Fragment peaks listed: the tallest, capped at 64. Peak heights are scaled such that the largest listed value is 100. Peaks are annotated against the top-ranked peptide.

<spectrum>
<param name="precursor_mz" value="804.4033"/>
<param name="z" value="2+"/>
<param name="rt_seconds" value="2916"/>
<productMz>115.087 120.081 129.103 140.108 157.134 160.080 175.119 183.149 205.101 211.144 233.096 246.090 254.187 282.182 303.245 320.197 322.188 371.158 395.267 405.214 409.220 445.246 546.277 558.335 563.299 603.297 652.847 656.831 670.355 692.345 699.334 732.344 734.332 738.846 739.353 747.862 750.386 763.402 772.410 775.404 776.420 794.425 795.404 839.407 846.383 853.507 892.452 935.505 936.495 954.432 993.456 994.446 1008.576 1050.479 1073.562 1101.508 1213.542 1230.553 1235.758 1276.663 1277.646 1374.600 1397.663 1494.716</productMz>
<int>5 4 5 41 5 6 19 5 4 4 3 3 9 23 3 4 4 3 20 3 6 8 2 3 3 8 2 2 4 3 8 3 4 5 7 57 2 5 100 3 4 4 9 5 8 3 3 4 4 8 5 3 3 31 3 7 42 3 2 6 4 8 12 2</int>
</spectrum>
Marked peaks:
imm. F	120.081
y1	175.119
a2	183.149
b2	211.144
internal PK[Propionyl]-CO	254.187
internal PK[Propionyl]	282.182
y2	322.188
b3	395.267
internal K[Propionyl]YG	405.214
y3	409.220
internal PK[Propionyl]Y	445.246
y4	546.277
b4	558.335
y5	603.297
y11^2+	699.334
y6	732.344
y12-NH3^2+	739.353
y12^2+	747.862
precursor-H2O^2+	795.404
y7	846.383
y8	993.456
y9	1050.479
y10	1213.542
y11	1397.663
y12	1494.716
Proposed peptides: {"IPK[Propionyl]YGFNEGHSFR": 0.90}
PTMs: propionylation on K3
Elemental formula: C75H106N20O20
Precursor mass error: +1.8 ppm
Explained intensity: 51%
Cleavages seen: 12 of 12
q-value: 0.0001
Source protein: Large ribosomal subunit protein uL15m (MRPL15, Q9P015)
Location: 78-90
Measured neutral mass: 1606.792 Da
Residues whose order the peaks leave open: none

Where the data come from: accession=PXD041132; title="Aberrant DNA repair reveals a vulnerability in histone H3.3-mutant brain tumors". The analysed material came from Homo sapiens. Enzyme used for proteolysis: trypsin. Instrument used: Q Exactive HF. Fragmentation used: HCD.